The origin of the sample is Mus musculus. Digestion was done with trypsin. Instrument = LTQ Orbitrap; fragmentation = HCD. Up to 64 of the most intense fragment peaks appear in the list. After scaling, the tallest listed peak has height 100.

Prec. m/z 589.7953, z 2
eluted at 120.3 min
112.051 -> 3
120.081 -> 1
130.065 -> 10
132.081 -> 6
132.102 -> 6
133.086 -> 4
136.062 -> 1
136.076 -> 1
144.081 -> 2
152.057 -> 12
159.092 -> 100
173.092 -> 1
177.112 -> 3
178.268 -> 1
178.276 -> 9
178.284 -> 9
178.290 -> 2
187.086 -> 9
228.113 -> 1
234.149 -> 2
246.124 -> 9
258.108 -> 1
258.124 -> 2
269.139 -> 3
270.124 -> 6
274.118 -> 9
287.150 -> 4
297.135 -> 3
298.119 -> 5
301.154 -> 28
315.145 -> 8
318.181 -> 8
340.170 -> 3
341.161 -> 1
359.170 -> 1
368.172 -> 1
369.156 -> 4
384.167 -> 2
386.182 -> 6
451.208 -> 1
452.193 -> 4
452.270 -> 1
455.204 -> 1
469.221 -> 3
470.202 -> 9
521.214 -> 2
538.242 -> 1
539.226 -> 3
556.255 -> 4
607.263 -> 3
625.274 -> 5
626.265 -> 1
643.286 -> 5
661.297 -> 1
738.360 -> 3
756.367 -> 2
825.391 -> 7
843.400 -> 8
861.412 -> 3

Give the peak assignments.
mz,ion
132.10,y1 +L
318.18,y2 +W
315.15,b2 +QW
386.18,b3 +A
661.30,b6 +TSS
861.41,b8 +LS
297.14,b2-H2O
298.12,b2-NH3
368.17,b3-H2O
369.16,b3-NH3
469.22,b4-H2O
470.20,b4-NH3
556.26,b5-H2O
643.29,b6-H2O
756.37,b7-H2O
843.40,b8-H2O
287.15,a2
173.09,int(AT)
246.12,int(SW-CO)
258.12,int(WA)
274.12,int(SW)
341.16,int(WAT-H2O)
359.17,int(WAT)
159.09,imm(W)

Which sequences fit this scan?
{"QWATSSLSWL": "near certain"}

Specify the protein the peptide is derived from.
Origin recognition complex subunit 4 (Orc4, O88708), residues 424 to 433.

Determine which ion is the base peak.
The annotation at m/z 159.092 is imm(W), which stands for the immonium ion of tryptophan.